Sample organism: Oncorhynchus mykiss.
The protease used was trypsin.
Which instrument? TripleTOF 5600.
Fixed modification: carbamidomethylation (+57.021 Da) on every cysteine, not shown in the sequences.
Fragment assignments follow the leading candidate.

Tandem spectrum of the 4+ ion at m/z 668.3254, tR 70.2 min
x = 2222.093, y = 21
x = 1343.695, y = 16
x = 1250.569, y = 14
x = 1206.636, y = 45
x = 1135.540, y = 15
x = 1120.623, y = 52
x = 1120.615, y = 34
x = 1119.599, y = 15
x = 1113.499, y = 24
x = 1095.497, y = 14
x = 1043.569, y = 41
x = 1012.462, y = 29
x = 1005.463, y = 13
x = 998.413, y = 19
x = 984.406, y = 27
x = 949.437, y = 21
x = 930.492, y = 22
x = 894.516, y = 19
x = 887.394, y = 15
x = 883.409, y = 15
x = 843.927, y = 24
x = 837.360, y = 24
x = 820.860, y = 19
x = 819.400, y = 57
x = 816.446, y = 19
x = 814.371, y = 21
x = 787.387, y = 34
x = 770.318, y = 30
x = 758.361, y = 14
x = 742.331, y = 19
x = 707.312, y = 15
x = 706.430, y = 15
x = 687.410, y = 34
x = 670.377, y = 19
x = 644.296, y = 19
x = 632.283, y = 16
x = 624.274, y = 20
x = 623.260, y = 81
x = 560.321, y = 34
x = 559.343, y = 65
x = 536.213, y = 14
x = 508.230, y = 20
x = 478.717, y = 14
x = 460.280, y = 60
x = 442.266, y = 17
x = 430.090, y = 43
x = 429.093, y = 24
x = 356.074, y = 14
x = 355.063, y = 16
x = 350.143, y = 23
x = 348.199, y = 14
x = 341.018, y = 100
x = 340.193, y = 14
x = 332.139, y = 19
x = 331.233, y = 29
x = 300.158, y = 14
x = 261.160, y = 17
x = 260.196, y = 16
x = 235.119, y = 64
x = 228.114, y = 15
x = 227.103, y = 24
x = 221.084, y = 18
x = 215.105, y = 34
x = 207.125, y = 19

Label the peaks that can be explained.
260.196	y2
331.233	y3
460.280	y4
559.343	y5
687.410	y6
816.446	y7
930.492	y8
1043.569	y9
1206.636	y10
1343.695	y11
787.387	y13^2
843.927	y14^2
2222.093	y18
819.400	y20^3
215.105	b2
837.360	b7
984.406	b8
814.371	b13^2
442.266	y4-H2O
670.377	y6-NH3
300.158	int(VEA)
350.143	int(DPH)
508.230	int(PHLC)
623.260	int(PHLCD)

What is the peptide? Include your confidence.
VDPHLCDFLETHYLNEQVEAIK
Probability correct: 99%